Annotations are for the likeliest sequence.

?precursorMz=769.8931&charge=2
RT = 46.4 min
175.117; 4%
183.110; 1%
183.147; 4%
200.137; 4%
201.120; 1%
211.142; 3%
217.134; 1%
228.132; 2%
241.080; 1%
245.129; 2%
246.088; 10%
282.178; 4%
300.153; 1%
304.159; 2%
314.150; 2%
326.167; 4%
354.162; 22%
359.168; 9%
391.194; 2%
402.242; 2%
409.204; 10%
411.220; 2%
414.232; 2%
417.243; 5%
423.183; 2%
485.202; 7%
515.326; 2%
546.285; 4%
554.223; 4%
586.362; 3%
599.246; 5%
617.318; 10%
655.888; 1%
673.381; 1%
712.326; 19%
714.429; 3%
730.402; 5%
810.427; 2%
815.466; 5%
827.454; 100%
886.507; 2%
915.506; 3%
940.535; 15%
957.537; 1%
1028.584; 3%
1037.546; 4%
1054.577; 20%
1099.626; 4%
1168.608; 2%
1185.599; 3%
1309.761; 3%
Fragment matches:
mz,ion
175.117,y(1) +R
304.159,y(2) +E
417.243,y(3) +L
546.285,y(4) +E
617.318,y(5) +A
730.402,y(6) +I
827.454,y(7) +P
414.232,y(7)(2+)
940.535,y(8) +L
1054.577,y(9) +N
241.080,b(2) +[Gln->pyro-Glu]-QE
354.162,b(3) +L
485.202,b(4) +M
599.246,b(5) +N
712.326,b(6) +L
810.427,y(7)-17
1037.546,y(9)-17
326.167,a(3)
183.147,LP-28 internal
200.137,NL-28 internal
211.142,LP internal
217.134,LM-28 internal
228.132,NL internal
245.129,LM internal
246.088,MN internal
282.178,PIA internal
411.220,PIAE internal
Likeliest peptide: [Gln->pyro-Glu]-QELMNLPIAELER (strong, 90%)
Modified residues: cyclisation to pyroglutamate on the N-terminus
Calculated mass: 1537.7810 Da
Precursor error: -6.1 ppm
Cleavages seen: 11 of 12
Observed mass: 1537.772 Da
Stretches of unproven order: Q1-E2

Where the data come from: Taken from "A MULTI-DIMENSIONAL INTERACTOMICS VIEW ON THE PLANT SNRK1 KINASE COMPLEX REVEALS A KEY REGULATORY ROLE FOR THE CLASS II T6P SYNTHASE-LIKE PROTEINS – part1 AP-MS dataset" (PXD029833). Sample origin: Arabidopsis thaliana. Digested with trypsin.